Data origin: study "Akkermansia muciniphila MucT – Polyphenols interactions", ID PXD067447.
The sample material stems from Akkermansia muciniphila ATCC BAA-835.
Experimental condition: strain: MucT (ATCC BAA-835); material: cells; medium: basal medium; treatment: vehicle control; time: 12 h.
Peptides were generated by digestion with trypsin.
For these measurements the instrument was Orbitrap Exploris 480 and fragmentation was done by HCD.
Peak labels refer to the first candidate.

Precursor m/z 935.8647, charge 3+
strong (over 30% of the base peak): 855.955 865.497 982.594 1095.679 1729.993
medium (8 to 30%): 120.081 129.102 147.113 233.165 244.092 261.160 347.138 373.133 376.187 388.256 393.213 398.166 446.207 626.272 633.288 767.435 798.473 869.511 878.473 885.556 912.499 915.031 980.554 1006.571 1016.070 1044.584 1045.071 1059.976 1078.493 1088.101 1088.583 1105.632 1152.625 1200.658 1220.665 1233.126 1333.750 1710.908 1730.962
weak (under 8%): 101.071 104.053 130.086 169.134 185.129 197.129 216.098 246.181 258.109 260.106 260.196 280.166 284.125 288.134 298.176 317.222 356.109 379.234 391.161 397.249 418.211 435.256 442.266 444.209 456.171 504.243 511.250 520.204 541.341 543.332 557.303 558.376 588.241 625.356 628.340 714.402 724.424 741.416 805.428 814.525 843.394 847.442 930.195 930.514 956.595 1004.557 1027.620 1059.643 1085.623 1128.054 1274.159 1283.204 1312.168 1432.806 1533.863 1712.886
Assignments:
m/z 101.071: Q immonium
m/z 129.102: y1-H2O+
m/z 130.086: y1-NH3+
m/z 147.113: y1+
m/z 169.134: b3-H2O++
m/z 246.181: y2+
m/z 284.125: internal PAD
m/z 317.222: y3+
m/z 388.256: y4+
m/z 398.166: internal PADN
m/z 435.256: b9++
m/z 511.250: internal PADNL
m/z 541.341: b5+
m/z 714.402: y14++
m/z 798.473: b8+
m/z 814.525: y8+
m/z 847.442: y17-NH3++
m/z 855.955: y17++
m/z 869.511: b9+
m/z 885.556: y9+
m/z 912.499: y18++
m/z 930.195: parent-NH3+++
m/z 956.595: y10+
m/z 982.594: b10+
m/z 1004.557: y20++
m/z 1085.623: y11+
m/z 1095.679: b11+
m/z 1200.658: y12+
m/z 1710.908: y17+
Possible peptides:
  KILADSGIAIIPADNLDEAAQKAVAAVK: 0.99
Share of listed intensity explained: 33%
Source protein: Succinate--CoA ligase [ADP-forming] subunit beta (sucC, B2UMH5)
Residues: 366-393
Taxon: Akkermansia muciniphila
Observed mass: 2804.572 Da
Likely also present: LFDQESGAMVPVTVIDVKGNTFAQIK, 3+, precursor 936.49. Ions: y2+ 260.196, b2+ 261.160, b3+ 376.187, b4+ 504.243, b5+ 633.288, y8+ 878.473, y9+ 1006.571, b10+ 1078.493, y10+ 1105.632, y11+ 1220.665, y12+ 1333.750, y14+ 1533.863, y16+ 1729.993